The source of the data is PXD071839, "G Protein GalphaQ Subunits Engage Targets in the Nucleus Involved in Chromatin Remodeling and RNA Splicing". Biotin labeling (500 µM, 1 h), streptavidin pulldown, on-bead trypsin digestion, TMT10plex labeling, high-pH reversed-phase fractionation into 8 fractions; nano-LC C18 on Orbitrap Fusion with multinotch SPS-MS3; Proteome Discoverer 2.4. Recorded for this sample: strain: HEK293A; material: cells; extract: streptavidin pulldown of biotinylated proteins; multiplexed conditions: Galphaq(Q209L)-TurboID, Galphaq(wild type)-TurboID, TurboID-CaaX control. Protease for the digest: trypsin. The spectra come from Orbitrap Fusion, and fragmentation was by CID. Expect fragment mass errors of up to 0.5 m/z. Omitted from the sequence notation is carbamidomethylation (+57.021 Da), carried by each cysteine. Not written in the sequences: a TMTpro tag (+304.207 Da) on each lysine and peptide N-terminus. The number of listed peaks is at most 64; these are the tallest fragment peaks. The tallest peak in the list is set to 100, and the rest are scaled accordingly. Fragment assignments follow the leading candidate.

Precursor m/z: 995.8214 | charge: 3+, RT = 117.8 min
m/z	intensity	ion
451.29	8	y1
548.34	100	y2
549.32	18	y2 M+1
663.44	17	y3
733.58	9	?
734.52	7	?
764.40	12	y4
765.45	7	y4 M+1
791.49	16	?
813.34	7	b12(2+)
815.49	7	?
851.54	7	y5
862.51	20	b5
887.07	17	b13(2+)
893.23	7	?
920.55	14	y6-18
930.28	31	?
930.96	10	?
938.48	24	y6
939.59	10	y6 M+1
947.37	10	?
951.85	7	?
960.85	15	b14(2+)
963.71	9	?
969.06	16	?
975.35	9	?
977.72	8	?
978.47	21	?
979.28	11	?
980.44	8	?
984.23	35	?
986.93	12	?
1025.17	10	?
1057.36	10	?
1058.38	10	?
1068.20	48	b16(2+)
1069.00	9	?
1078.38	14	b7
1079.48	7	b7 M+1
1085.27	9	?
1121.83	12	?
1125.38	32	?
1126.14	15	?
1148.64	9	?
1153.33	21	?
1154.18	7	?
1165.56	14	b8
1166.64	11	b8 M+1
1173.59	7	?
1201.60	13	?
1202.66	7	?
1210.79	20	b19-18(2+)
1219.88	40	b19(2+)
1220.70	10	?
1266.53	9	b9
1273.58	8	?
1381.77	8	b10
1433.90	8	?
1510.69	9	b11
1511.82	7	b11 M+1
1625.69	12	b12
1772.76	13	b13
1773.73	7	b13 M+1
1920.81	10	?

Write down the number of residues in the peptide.
Length: 21 residues.

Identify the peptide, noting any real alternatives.
#1 SVELEESSTDEDFFQSSTDPK 0.99

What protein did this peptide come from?
Serine/threonine-protein kinase LMTK2 (LMTK2, Q8IWU2), residues 594 to 614.

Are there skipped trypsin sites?
No missed cleavages.